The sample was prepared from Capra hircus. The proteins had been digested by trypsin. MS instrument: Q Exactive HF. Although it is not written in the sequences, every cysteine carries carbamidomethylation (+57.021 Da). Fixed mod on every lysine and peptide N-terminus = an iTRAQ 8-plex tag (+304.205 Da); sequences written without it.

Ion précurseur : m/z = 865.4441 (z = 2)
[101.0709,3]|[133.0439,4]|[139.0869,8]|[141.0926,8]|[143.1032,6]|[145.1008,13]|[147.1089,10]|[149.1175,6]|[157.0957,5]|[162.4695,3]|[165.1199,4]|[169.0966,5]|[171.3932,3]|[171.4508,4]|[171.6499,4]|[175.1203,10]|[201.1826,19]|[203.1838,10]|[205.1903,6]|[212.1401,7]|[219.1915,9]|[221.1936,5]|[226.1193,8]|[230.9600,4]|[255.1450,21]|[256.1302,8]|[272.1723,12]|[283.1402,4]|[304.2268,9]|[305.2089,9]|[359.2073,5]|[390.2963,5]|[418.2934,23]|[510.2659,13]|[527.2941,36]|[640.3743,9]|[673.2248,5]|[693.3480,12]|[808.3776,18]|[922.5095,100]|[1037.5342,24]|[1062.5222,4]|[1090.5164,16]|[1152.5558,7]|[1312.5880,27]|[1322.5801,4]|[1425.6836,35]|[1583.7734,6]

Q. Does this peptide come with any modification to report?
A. Nope.

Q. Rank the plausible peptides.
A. {"LCDDGPQLPASPR": "confident, 99%"}

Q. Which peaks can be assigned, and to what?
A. 922.5095 = y9, 527.2941 = y5, 1312.5880 = y12, 1037.5342 = y10, 418.2934 = b1, 255.1450 = y2-NH3, 808.3776 = b4, 1090.5164 = b7, 510.2659 = y5-NH3, 272.1723 = y2, 693.3480 = b3, 175.1203 = y1, 640.3743 = y6, 305.2089 = cleaved tag, 226.1193 = PQ internal, 256.1302 = PAS internal, 1152.5558 = y11, 359.2073 = y3, 390.2963 = a1, 169.0966 = PA internal, 283.1402 = GPQ internal, 1062.5222 = a7, 133.0439 = imm(C(cam)), 101.0709 = imm(Q)

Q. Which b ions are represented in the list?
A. b1, b3, b4 and b7.

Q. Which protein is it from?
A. Sorbin and SH3 domain containing 3 (SORBS3, A0A452DQB1), residues 497 to 509; number of other genes with the same peptide: 1.